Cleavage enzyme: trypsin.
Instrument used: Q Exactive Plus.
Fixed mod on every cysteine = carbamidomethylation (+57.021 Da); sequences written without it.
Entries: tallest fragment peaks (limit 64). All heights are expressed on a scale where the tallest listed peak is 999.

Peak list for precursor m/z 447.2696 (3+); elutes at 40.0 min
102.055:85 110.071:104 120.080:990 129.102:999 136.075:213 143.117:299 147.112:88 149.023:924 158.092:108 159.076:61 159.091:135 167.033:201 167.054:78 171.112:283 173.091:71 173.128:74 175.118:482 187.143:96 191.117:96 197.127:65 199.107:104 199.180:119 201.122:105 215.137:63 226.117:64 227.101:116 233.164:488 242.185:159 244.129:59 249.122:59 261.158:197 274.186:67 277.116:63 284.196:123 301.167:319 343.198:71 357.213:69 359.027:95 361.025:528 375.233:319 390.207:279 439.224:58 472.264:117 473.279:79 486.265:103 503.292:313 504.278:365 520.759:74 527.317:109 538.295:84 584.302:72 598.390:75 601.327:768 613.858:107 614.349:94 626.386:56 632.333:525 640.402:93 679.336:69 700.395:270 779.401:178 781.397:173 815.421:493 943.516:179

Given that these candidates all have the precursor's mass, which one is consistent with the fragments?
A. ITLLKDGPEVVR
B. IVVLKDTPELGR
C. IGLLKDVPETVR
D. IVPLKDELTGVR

Candidate C. The b and y ions that match come to 4 for A, 2 for B, 14 for C and 3 for D.

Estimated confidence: 0.99
Identified fragments:
ion	m/z
y5+	601.33
y7+	815.42
y1+	175.12
y4+	504.28
y5++	301.17
y3+	375.23
a2+	143.12
b2+	171.11
y6+	700.40
y8+	943.52
b3+	284.20
y8++	472.26
y1-NH3+	158.09
y11++	613.86
y4-H2O+	486.27
b6+	640.40
Imm-E	102.06
y5-NH3+	584.30
int(KDV)	343.20
int(LKD)	357.21
y2+	274.19
y4-NH3++	244.13
Looks chimeric with: LFELGGTR, charge 2, m/z 446.75; its peaks: b2+ 261.16, y4+ 390.21, y5+ 503.29, y6+ 632.33, y7+ 779.40